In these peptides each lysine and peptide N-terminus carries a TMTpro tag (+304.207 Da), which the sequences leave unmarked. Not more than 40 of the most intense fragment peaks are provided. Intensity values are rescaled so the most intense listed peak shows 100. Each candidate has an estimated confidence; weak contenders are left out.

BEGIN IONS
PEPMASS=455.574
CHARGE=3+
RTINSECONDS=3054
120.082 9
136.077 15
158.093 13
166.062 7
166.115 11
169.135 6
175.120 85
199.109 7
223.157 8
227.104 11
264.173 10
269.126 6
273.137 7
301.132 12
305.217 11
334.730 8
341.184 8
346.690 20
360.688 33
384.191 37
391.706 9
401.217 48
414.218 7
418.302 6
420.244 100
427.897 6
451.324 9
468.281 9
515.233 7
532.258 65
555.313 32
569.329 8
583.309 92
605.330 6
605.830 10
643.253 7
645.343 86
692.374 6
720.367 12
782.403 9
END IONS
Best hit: DYHLMPER
P(correct): 0.99
Mods: only the fixed ones
Chemical formula: C54[13C]7H94N14[15N]2O17S
Explained intensity: 82%
Taxon: Mus musculus
Precursor neutral mass: 1363.700 Da
Order not fixed by the main ion series: P6-E7
Peaks accounted for: 136.077 Y immonium; 158.093 y1-NH3; 175.120 y1; 199.109 internal PE-CO; 227.104 internal PE; 273.137 internal YH-CO; 301.132 internal YH; 305.217 cleaved tag; 360.688 b3^2; 384.191 y3-NH3; 391.706 y6^2; 401.217 y3; 414.218 internal YHL; 420.244 b1; 515.233 y4-NH3; 532.258 y4; 555.313 a2; 583.309 b2; 645.343 y5; 692.374 a3; 720.367 b3; 782.403 y6

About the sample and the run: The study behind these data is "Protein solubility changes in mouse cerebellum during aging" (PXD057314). The sample is from Mus musculus. The sample: run type: fraction series; material: cerebellum; fraction: 54. Proteins were proteolysed with trypsin. Acquisition details: instrument Orbitrap Exploris 480, fragmentation HCD.